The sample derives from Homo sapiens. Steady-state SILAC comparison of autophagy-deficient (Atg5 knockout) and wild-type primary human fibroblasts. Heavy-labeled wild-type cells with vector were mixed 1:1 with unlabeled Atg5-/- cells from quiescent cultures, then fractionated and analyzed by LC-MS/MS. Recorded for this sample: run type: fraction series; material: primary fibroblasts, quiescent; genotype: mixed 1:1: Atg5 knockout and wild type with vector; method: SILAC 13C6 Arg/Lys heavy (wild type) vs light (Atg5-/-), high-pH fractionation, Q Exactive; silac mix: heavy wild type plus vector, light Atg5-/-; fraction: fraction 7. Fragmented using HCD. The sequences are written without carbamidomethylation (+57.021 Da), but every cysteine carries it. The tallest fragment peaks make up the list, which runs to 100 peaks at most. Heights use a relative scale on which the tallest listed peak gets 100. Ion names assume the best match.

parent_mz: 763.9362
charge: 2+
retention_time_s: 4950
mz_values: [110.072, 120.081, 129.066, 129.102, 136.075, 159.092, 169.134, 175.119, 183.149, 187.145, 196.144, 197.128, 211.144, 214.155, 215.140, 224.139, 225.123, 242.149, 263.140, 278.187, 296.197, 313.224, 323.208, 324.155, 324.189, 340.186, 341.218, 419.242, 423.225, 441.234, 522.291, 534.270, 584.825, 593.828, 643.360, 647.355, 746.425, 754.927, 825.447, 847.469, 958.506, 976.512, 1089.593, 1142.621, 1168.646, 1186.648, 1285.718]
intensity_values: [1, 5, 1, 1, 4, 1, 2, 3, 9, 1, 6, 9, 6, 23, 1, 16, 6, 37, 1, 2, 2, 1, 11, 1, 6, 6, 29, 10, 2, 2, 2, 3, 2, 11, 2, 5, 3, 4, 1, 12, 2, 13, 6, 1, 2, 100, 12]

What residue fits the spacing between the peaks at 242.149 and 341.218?
The interval measures 99.069 and matches valine (V), residue mass 99.068.

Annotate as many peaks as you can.
y1 +R = 175.119, y3 +ML = 419.242, y4 +D = 534.270, y5 +L = 647.355, y6 +V = 746.425, y7 +T = 847.469, y8 +E = 976.512, y9 +L = 1089.593, y10 +P = 1186.648, y10++ = 593.828, y11 +V = 1285.718, y11++ = 643.360, b2 +QL = 242.149, b3 +V = 341.218, y8-H2O = 958.506, y10-H2O = 1168.646, y10-H2O++ = 584.825, b2-H2O = 224.139, b2-NH3 = 225.123, b3-H2O = 323.208, b3-NH3 = 324.189, a2 = 214.155, a3 = 313.224, prec-H2O++ = 754.927, int(VP-CO) = 169.134, int(PL-CO) = 183.149, int(VP) = 197.128, int(PL) = 211.144, int(PLE) = 340.186, int(PLET) = 441.234

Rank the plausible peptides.
QLVPLETVLDMLR (0.99)